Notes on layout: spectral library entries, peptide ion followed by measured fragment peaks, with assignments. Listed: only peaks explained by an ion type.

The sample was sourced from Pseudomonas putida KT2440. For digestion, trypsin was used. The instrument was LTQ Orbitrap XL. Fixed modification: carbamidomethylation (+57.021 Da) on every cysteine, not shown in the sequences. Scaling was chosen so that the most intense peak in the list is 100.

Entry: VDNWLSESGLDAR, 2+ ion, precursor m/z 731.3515
159.091 16 imm. W
175.119 3 y(1)
215.103 7 b(2)
246.155 44 y(2)
329.145 35 b(3)
618.315 18 y(6)
747.353 12 y(7)
834.392 100 y(8)
947.478 53 y(9)
1133.553 3 y(10)
Est. probability: 99%

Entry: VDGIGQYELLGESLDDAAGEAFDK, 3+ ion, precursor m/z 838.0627
173.128 9 int SL-CO
187.072 18 int GE
201.123 5 int SL
262.140 24 y(2)
272.125 16 b(3)
409.209 27 y(3)
480.244 42 y(4)
666.309 89 y(6)
737.346 66 y(7)
808.384 34 y(8)
862.391 18 b(8)
923.409 35 y(9)
975.474 33 b(9)
1038.432 100 y(10)
1088.562 20 b(10)
1151.522 11 y(11)
1238.546 19 y(12)
1424.614 17 y(14)
Est. probability: 99%